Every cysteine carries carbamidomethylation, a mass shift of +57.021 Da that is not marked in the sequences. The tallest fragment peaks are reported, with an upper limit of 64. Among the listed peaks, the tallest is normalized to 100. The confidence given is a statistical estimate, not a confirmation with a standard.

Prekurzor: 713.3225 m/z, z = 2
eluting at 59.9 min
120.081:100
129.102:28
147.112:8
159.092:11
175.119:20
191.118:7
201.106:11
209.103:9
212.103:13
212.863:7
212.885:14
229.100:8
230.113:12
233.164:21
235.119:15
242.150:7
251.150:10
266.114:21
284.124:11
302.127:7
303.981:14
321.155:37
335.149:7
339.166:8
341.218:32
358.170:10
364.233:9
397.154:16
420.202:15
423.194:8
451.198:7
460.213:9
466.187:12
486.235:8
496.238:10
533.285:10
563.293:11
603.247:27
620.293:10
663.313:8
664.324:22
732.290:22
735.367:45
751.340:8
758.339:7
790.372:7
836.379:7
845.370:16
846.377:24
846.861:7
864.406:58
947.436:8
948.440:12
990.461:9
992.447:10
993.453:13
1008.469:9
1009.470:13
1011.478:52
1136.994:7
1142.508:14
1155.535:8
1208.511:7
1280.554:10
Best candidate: EGPMFEAMIMNR (0.99)
PTMs: none; Monoisotopic mass: 1424.6251 Da; Mass error: +3.8 ppm; Bond coverage: 9 of 11; From protein: U2 snRNP-associated SURP motif-containing protein (U2SURP, O15042); Taxon: Homo sapiens; Observed mass: 1424.630 Da
Assignments:
m/z 120.081: immonium F
m/z 175.119: y1
m/z 201.106: internal PM-CO
m/z 229.100: internal PM
m/z 266.114: b3-H2O
m/z 284.124: b3
m/z 397.154: b4-H2O
m/z 420.202: y3
m/z 533.285: y4
m/z 620.293: y10^2
m/z 664.324: y5
m/z 735.367: y6
m/z 864.406: y7
m/z 993.453: y8-H2O
m/z 1011.478: y8
m/z 1142.508: y9

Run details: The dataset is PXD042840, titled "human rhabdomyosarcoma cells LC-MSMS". The sample is from Homo sapiens. The peptides result from digestion with trypsin. Instrument: Q Exactive HF, HCD.